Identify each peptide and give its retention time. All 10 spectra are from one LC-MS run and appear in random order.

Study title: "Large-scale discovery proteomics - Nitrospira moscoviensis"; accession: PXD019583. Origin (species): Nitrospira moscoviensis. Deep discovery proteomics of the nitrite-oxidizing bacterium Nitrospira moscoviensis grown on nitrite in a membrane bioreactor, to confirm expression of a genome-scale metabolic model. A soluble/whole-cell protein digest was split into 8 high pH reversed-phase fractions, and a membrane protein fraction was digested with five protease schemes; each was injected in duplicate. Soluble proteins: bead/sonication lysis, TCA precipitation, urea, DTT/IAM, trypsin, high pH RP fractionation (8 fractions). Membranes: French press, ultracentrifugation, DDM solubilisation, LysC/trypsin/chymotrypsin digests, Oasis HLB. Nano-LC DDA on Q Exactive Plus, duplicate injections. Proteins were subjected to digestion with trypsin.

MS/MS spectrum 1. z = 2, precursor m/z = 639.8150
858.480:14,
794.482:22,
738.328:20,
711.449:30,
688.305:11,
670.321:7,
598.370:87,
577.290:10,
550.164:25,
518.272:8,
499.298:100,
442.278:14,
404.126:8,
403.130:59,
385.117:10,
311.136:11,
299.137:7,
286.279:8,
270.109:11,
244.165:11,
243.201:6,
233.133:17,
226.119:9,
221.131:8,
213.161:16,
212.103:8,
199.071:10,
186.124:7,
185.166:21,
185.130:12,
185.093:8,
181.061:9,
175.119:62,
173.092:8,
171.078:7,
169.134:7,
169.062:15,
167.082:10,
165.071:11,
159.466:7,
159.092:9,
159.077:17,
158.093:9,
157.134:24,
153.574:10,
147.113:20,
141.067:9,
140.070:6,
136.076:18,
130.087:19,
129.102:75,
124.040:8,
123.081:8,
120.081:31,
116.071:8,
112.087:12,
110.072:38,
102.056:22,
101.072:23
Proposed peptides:
1. ESGM[Oxidation]M[Oxidation]IVGGPLR - firm, 99%
Marked peaks: {"y(5)": 499.30, "y(6)": 598.37, "y(1)": 175.12, "b(4)-H2O": 403.13, "y(7)": 711.45, "b(5)-H2O": 550.16, "a(1)": 102.06, "y(8)": 858.48, "y(4)": 442.28, "imm. R-NH3": 112.09, "b(2)-H2O": 199.07, "y(1)-NH3": 158.09, "GGP internal": 212.10}
Recorded at 16.3 min

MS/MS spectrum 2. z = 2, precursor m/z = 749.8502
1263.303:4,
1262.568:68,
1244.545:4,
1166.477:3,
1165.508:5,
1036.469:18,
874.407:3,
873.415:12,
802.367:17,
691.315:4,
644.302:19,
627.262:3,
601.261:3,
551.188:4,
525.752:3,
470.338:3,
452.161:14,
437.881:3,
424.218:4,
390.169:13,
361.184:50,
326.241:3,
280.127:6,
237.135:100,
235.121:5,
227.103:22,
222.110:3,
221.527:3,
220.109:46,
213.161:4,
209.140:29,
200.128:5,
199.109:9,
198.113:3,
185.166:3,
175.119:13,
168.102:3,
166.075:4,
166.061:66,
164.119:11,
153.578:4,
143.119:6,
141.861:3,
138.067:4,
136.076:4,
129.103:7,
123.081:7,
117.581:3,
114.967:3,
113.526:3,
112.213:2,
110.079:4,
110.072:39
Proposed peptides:
1. VHPEYAGTPADGER - firm, 99%
Marked peaks: {"b(2)": 237.14, "y(12)": 1262.57, "y(3)": 361.18, "imm. H": 110.07, "a(2)": 209.14, "PE internal": 227.10, "y(6)": 644.30, "y(10)": 1036.47, "y(8)": 802.37, "PEY internal": 390.17, "y(1)": 175.12, "y(9)": 873.42, "TP internal": 199.11, "HP internal": 235.12, "y(11)": 1165.51, "imm. Y": 136.08, "y(12)-H2O": 1244.55, "y(13)-H2O 2+": 691.32}
Recorded at 10.8 min

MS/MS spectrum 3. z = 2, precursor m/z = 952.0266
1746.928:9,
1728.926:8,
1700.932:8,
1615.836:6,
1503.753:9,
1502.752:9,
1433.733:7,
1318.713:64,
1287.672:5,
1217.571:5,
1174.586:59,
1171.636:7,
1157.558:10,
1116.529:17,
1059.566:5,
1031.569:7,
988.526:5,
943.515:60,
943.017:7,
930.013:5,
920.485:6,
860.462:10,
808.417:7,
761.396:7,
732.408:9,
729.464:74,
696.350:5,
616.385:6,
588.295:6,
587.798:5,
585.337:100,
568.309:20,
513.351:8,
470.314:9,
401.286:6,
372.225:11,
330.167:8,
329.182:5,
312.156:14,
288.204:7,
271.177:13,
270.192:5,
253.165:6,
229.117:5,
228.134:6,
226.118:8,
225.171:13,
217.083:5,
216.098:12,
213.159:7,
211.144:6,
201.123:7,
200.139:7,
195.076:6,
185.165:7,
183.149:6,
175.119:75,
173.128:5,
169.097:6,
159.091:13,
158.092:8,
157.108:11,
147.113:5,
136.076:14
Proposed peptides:
1. RISLDFQQADITNILR - firm, 99%
Marked peaks: {"b(5)": 585.34, "y(1)": 175.12, "y(6)": 729.46, "y(11)": 1318.71, "parent-NH3 2+": 943.52, "b(10)": 1174.59, "b(5)-NH3": 568.31, "DIT-H2O internal": 312.16, "y(2)-NH3": 271.18, "TN internal": 216.10, "y(1)-H2O": 157.11, "b(10)-NH3": 1157.56, "b(7)": 860.46, "y(15)": 1746.93, "b(13) iso1": 1503.75, "b(13)": 1502.75, "b(4)": 470.31, "b(6)": 732.41, "b(15)": 1728.93, "y(1)-NH3": 158.09, "DIT internal": 330.17, "a(15)": 1700.93, "NI-CO internal": 200.14, "y(2)": 288.20, "IS internal": 201.12, "y(12)": 1433.73, "b(14) 2+": 808.42, "y(10)": 1171.64, "a(9)": 1031.57, "parent-H2O 2+": 943.02, "b(2)-NH3": 253.17, "NI internal": 228.13, "b(10) 2+ iso1": 588.30, "y(3)": 401.29, "b(14)": 1615.84, "y(5)": 616.39, "b(11)": 1287.67, "ITN internal": 329.18, "b(2)": 270.19, "b(8)": 988.53, "IS-CO internal": 173.13, "b(9)": 1059.57, "b(10) 2+": 587.80, "LD internal": 229.12}
Recorded at 33.9 min

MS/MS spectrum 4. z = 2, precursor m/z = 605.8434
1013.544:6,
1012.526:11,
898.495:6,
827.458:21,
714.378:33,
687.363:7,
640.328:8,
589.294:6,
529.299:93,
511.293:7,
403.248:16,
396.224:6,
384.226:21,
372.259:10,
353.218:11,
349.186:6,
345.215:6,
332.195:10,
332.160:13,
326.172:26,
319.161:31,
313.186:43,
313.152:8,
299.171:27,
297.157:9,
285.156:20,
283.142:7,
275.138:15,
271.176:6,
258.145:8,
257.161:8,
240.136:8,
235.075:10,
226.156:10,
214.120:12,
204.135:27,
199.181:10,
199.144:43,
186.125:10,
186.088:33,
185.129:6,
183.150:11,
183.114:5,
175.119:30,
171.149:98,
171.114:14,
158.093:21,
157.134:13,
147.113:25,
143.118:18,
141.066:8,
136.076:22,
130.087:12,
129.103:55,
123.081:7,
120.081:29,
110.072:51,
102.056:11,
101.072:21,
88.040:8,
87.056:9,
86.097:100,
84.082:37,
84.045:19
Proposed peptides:
1. VVNAIGQPIDGK - firm, 99%
Marked peaks: {"imm. L/I": 86.10, "a(2)": 171.15, "y(5)": 529.30, "y(1)-H2O": 129.10, "b(2)": 199.14, "b(3)": 313.19, "imm. K-NH3": 84.08, "NA internal": 186.09, "y(7)": 714.38, "y(3)": 319.16, "NAI internal": 299.17, "y(2)": 204.14, "PID internal": 326.17, "y(1)": 147.11, "y(8)": 827.46, "NA-CO internal": 158.09, "imm. Q": 101.07, "b(4)": 384.23, "VNA internal": 285.16, "imm. Q-NH3": 84.05, "IG-CO internal": 143.12, "IG internal": 171.11, "AI-CO internal": 157.13, "VN internal": 214.12, "y(1)-NH3": 130.09, "y(2)-H2O": 186.13, "imm. N": 87.06, "y(6)-NH3": 640.33, "imm. D": 88.04, "y(5)-H2O": 511.29, "GQP internal": 283.14, "y(9)": 898.50, "AI internal": 185.13, "IGQP internal": 396.22}
Recorded at 15.4 min

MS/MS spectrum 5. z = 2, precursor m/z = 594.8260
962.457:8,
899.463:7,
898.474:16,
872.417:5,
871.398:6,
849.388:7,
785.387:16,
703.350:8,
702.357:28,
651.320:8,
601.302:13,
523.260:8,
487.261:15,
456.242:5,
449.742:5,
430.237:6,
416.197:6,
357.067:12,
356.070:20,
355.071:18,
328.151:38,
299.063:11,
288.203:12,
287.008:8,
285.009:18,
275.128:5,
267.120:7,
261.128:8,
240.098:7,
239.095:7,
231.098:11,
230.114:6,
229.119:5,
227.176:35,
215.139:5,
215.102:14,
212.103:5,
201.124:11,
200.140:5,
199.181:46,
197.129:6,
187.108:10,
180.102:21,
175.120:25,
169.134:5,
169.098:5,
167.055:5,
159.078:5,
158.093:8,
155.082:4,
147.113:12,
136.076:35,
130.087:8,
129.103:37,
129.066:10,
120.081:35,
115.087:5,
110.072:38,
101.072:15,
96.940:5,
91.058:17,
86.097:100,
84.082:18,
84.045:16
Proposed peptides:
1. ILLM[Oxidation]TNGPSAR - firm, 99%
Marked peaks: {"imm. L/I": 86.10, "a(2)": 199.18, "b(2)": 227.18, "y(7)": 702.36, "y(1)": 175.12, "y(9)-CH4SO": 898.47, "y(8)-CH4SO": 785.39, "y(5)": 487.26, "y(6)": 601.30, "y(1)-NH3": 158.09, "y(9)": 962.46, "y(8)": 849.39, "y(4)": 430.24, "y(8)-H2O 2+": 416.20}
Recorded at 15.5 min

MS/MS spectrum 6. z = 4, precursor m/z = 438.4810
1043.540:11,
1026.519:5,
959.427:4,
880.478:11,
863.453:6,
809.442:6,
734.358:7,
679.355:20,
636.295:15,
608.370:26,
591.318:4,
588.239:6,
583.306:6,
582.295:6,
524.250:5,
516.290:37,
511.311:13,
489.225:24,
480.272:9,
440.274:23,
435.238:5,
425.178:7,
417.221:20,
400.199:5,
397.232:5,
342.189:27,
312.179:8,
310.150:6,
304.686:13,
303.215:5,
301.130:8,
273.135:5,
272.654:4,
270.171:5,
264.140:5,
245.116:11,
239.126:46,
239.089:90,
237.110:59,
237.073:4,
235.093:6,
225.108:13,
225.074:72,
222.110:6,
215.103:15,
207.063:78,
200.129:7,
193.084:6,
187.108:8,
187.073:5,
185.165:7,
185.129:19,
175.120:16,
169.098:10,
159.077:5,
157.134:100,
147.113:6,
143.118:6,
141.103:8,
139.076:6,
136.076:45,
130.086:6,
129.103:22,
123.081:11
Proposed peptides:
1. AIVDATHYASNPAHRK - firm, 99%
Marked peaks: {"a(2)": 157.13, "imm. Y": 136.08, "y(5)": 608.37, "y(3)": 440.27, "y(1)-H2O": 129.10, "b(2)": 185.13, "y(5) 2+": 304.69, "y(4)": 511.31, "y(8)": 880.48, "y(9)": 1043.54, "DATH internal": 425.18, "y(13) 2+": 734.36, "y(10)-NH3 2+": 582.30, "y(7)": 809.44, "ATH internal": 310.15, "y(1)-NH3": 130.09, "y(8)-NH3": 863.45, "y(1)": 147.11, "y(9)-NH3": 1026.52, "y(2)": 303.22}
Likely co-fragmented peptide: RANM[Oxidation]FYVNQR (3+, m/z 438.88): y(1) 175.12, b(3) 342.19, y(3) 417.22, b(4) 489.23, y(4) 516.29, b(5) 636.30, y(5) 679.36
Recorded at 11.0 min

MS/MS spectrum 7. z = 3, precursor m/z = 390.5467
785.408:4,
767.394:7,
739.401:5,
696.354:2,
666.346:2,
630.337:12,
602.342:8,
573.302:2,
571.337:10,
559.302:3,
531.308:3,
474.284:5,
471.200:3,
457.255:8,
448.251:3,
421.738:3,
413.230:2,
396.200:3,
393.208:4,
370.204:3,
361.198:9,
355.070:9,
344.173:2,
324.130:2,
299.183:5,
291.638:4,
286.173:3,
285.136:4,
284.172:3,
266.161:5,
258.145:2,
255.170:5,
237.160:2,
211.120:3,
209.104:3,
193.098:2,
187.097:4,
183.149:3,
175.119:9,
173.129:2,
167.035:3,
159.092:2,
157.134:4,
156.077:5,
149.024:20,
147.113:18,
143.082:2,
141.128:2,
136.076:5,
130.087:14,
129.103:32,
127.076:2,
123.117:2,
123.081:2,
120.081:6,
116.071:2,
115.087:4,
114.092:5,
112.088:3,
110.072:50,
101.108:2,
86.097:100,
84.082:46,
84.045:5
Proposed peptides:
1. KFHADPLWR - firm, 99%
Marked peaks: {"imm. L/I": 86.10, "imm. H": 110.07, "imm. K-NH3": 84.08, "y(4)": 571.34, "y(1)": 175.12, "y(2)": 361.20, "y(3)-NH3": 457.26, "imm. F": 120.08, "y(3)": 474.28, "y(6)-H2O": 739.40, "FH internal": 285.14, "b(5)-NH3 2+": 291.64, "y(6)-H2O 2+": 370.20, "HA internal": 209.10, "imm. R-NH3": 112.09, "FHAD internal": 471.20, "b(3)-NH3": 396.20, "y(4) 2+": 286.17, "a(1)": 101.11, "b(3)": 413.23, "y(2)-NH3": 344.17, "HAD internal": 324.13, "imm. W": 159.09, "b(6)": 696.35}
Recorded at 16.4 min

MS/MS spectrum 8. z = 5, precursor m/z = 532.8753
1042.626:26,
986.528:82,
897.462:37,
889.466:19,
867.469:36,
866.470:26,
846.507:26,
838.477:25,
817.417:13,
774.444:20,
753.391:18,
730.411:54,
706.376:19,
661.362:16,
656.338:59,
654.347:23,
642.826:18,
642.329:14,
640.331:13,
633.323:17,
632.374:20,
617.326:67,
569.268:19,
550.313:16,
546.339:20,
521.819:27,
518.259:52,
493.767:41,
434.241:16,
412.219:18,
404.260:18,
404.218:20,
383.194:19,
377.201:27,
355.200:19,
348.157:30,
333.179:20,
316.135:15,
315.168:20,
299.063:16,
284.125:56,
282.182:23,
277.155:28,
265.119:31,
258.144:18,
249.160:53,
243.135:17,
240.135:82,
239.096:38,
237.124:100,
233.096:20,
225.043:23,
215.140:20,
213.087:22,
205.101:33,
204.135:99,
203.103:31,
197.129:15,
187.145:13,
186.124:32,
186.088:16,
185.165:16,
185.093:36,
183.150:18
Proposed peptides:
1. MTTYLEKPADVKETWHLVNAEGK - firm, 99%
Marked peaks: {"y(2)": 204.14, "y(6)": 617.33, "PAD internal": 284.13, "y(7)": 730.41, "y(5)": 518.26, "y(16) 2+": 897.46, "y(8)": 867.47, "a(2)": 205.10, "y(2)-H2O": 186.12, "y(3)-H2O": 315.17, "y(3)": 333.18, "y(4)": 404.22, "b(2)": 233.10, "EKP internal": 355.20, "y(12) 2+": 706.38, "PADV internal": 383.19, "y(11) 2+ iso1": 642.83, "KPAD internal": 412.22, "y(11)-H2O 2+": 633.32, "y(8) 2+": 434.24, "b(3)-H2O": 316.14, "y(11) 2+": 642.33, "PADVKE internal": 640.33}
Recorded at 25.1 min

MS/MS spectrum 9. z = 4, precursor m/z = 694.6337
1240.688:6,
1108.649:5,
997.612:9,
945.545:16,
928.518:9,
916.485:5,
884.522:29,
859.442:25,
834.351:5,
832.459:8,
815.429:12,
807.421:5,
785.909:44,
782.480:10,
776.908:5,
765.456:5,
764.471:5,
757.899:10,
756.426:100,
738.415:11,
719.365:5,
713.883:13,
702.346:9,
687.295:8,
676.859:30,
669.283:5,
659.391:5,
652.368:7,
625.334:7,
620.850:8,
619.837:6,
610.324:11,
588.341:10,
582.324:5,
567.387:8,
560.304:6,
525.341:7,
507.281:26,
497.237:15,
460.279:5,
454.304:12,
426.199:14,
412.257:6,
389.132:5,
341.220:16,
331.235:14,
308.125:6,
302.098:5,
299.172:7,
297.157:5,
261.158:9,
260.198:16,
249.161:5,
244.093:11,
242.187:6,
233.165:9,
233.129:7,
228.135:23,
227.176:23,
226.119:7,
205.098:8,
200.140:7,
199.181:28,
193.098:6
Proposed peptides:
1. LLINLASGYLFGSGEDQLKPAGAEALK - firm, 99%
Marked peaks: {"y(8)": 756.43, "y(16) 2+": 785.91, "y(13)-NH3 2+": 676.86, "y(9)": 884.52, "a(2)": 199.18, "y(17) 2+": 859.44, "b(2)": 227.18, "IN internal": 228.14, "b(9)": 945.55, "y(2)": 260.20, "LIN internal": 341.22, "PAGAEA internal": 497.24, "PAGAE internal": 426.20, "y(3)": 331.24, "y(14) 2+": 713.88, "b(4)": 454.30, "DQ internal": 244.09, "y(8)-H2O": 738.42, "y(6)": 588.34, "b(8)": 782.48, "y(10)": 997.61, "b(9)-NH3": 928.52, "y(12) 2+": 620.85, "FG internal": 205.10, "b(5)": 567.39, "PAG internal": 226.12, "NLA internal": 299.17, "IN-CO internal": 200.14, "INLA internal": 412.26, "SGY internal": 308.13, "y(2)-H2O": 242.19, "y(12)": 1240.69, "y(16)-H2O 2+": 776.91, "b(8)-H2O": 764.47, "PAGA internal": 297.16, "y(4)": 460.28, "b(8)-NH3": 765.46, "GED internal": 302.10, "y(11)-NH3": 1108.65, "SGED internal": 389.13}
Recorded at 37.4 min

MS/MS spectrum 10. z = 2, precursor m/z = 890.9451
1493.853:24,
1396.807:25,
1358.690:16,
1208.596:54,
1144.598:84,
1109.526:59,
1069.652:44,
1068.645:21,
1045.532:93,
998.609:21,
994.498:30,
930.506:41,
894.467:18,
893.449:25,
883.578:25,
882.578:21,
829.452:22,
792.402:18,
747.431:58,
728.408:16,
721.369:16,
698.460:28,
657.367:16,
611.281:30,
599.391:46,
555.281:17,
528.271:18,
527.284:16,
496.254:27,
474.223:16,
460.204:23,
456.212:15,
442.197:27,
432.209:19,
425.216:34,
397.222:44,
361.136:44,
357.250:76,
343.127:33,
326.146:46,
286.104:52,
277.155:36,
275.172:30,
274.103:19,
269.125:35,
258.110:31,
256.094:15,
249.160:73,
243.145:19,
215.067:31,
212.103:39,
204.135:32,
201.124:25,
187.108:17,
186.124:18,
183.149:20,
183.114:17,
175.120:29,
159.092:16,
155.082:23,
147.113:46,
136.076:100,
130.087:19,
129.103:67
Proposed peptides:
1. LSGTDVVDTTATM[Oxidation]ALNR - firm, 99%
Marked peaks: {"y(10)-CH4SO": 1045.53, "y(11)-CH4SO": 1144.60, "y(10)": 1109.53, "y(11)": 1208.60, "y(9)-CH4SO": 930.51, "y(9)": 994.50, "y(1)": 175.12, "y(8)": 893.45, "b(2)": 201.12, "y(8)-CH4SO": 829.45, "y(7)": 792.40, "b(6)-H2O": 555.28, "b(2)-H2O": 183.11, "y(6)": 721.37, "y(13)-CH4SO": 1358.69, "y(7)-CH4SO": 728.41, "y(6)-CH4SO": 657.37, "b(5)": 474.22, "b(5)-H2O": 456.21}
Recorded at 25.6 min